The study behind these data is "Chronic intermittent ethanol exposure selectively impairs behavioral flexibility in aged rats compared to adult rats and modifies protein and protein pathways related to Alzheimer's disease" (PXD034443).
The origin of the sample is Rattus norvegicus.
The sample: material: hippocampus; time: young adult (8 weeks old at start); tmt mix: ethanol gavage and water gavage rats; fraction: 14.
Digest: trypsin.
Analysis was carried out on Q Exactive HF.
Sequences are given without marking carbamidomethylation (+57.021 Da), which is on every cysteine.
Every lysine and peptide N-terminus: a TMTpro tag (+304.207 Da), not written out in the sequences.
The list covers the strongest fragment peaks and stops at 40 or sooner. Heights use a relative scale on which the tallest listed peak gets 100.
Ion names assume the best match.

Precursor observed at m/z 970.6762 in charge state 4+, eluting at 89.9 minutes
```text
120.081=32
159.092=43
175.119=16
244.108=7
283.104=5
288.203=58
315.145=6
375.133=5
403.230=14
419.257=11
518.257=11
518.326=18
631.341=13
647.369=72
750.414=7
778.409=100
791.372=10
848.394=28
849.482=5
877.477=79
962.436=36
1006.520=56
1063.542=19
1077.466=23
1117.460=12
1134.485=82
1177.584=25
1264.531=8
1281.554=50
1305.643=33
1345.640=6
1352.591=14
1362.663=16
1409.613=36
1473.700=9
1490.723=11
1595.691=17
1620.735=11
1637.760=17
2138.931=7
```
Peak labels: 120.081 [Imm-F] | 159.092 [Imm-W] | 175.119 [y1] | 244.108 [internal WG] | 288.203 [y2] | 315.145 [internal WGA] | 375.133 [internal NME] | 403.230 [y3] | 419.257 [b1] | 518.257 [y4] | 518.326 [b2] | 631.341 [y5] | 647.369 [b3] | 750.414 [a4] | 778.409 [b4] | 791.372 [y6] | 848.394 [y7] | 849.482 [a5] | 877.477 [b5] | 962.436 [y8] | 1006.520 [b6] | 1063.542 [b7] | 1077.466 [y9] | 1117.460 [y10-NH3] | 1134.485 [y10] | 1177.584 [b8] | 1264.531 [y11-NH3] | 1281.554 [y11] | 1305.643 [b9] | 1345.640 [b10-NH3] | 1352.591 [y12] | 1362.663 [b10] | 1409.613 [y13] | 1473.700 [b11-NH3] | 1490.723 [b11] | 1595.691 [y14] | 1620.735 [b12-NH3] | 1637.760 [b12] | 2138.931 [b16-NH3]
Peptide matches:
  NVEMVEGNQGQM(+15.99)CINMEWGAFGDNGCLDDIR 85%
  NVEMVEGNQGQMCINM(+15.99)EWGAFGDNGCLDDIR 15%
Elemental formula: C153[13C]7H248N44[15N]2O56S5 | Share of listed intensity explained: 99% | Backbone bonds with an ion: 26 of 30 | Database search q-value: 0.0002 | Taxon: Rattus norvegicus | Precursor neutral mass: 3878.676 Da | Order not fixed by the main ion series: C13-E17